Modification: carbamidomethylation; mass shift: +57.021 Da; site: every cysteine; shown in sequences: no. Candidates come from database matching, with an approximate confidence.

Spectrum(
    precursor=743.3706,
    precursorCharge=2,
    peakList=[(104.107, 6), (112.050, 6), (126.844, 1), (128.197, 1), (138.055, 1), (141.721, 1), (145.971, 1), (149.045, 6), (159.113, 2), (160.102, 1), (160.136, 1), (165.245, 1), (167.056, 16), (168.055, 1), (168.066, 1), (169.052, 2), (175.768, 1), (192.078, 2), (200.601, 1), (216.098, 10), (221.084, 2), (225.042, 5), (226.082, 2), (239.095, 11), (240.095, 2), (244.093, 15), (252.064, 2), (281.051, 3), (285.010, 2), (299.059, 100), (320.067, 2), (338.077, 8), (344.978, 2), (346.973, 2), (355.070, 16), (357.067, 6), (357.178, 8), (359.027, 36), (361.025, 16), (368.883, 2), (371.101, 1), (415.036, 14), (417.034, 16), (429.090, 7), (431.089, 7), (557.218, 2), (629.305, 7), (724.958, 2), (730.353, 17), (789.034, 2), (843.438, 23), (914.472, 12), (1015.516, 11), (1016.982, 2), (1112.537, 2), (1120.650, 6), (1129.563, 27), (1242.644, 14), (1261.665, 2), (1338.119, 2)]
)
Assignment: NELNTALTSFGYR, high
PTMs: none
Elemental formula: C65H100N18O22
Monoisotopic mass: 1484.7260 Da
Error: +0.5 ppm
Intensity explained: 31%
Bonds covered: 7 of 12
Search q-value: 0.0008
From protein: Programmed cell death protein 6 (A0A913WZT1)
Protein positions: 133-145
Organism: Exaiptasia diaphana
Residues whose order the peaks leave open: N1-E2, S9-R13
Peak labels: 216.098 -> a2, 226.082 -> b2-H2O, 244.093 -> b2, 357.178 -> b3, 629.305 -> y5, 730.353 -> y6, 843.438 -> y7, 914.472 -> y8, 1015.516 -> y9, 1112.537 -> y10-NH3, 1129.563 -> y10, 1242.644 -> y11

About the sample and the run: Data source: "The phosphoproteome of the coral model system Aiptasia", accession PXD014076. Organism: Exaiptasia diaphana. Sample details: material: whole anemones; extract: TiO2 phosphopeptide enrichment after high pH fractionation. Protein digestion was performed with trypsin. These are deconvoluted peaks, so an ion of higher charge, the precursor included, can appear at its 1+ m/z.